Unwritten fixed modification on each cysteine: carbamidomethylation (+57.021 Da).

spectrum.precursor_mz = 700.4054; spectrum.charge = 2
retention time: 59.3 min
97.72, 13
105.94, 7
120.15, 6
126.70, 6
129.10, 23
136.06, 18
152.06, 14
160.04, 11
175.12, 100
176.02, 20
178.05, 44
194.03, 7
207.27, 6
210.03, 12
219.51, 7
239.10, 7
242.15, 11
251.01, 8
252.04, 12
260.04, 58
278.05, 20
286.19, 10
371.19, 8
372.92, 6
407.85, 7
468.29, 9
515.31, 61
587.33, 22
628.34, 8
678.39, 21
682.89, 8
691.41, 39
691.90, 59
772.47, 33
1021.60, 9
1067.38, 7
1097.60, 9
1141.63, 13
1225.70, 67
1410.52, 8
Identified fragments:
175.12: y1
772.47: y7
515.31: y9 2+
242.15: b2
371.19: b3
628.34: b5
1097.60: b10
1225.70: b11
286.19: y2-NH3
1141.63: y10-NH3
691.41: precursor-H2O 2+
691.90: precursor-NH3 2+
Possible peptides:
1. IQETRPLSATKR	fairly confident, 90%
PTMs: none
Calculated monoisotopic mass: 1398.7943 Da
Error: +1.4 ppm
Explained intensity: 51%
Bonds covered: 5 of 11
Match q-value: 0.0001
Protein's organism: Staphylococcus aureus
Order taken from the database: I1-Q2, T4-R5, P6-T10

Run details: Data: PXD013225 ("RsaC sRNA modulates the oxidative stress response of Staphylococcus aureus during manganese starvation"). Organism of origin: Staphylococcus aureus. The sample: material: cytoplasmic proteins; method: label-free nanoLC-MS/MS. Protease for the digest: trypsin.